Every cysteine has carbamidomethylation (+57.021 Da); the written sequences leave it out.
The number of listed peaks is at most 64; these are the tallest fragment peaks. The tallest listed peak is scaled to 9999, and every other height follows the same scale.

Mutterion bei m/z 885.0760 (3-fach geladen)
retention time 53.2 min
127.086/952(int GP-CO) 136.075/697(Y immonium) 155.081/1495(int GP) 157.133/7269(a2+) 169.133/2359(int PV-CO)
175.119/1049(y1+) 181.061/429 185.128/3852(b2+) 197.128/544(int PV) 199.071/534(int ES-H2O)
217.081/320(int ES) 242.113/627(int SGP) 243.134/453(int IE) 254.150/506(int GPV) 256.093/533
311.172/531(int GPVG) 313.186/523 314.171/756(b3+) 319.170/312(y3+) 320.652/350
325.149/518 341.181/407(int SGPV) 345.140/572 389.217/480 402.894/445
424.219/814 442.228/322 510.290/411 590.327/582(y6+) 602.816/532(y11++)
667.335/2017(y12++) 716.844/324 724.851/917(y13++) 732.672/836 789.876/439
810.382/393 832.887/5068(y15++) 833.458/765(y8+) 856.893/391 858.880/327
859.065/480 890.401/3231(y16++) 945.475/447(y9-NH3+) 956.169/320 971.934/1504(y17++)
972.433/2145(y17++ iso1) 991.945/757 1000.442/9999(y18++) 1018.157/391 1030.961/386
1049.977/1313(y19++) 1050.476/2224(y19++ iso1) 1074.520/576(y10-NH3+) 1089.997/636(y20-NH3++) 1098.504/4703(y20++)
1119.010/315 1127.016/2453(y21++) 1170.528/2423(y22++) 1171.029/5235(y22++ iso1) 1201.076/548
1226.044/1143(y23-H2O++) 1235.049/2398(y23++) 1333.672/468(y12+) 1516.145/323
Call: AIESGPVGYDSEDELEESRGTLGSR, probability 0.99
PTMs: none
Calculated monoisotopic mass: 2652.2151 Da
Intensity explained: 86%
Bonds covered: 16 of 24
Measured neutral mass: 2652.206 Da
Residues the ladder does not order: A1-I2, S11-E12, L15-E17, S18-R19, G20-L22, G23-S24

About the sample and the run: The sample originates from Homo sapiens. Conditions of this sample: clinical group: histologically normal; time: adult; material: frontal cortex; extract: basic reversed-phase peptide fractionation; method: basic reversed-phase fractionation, LTQ Orbitrap Elite; fraction: 07. Fragmentation technique: HCD.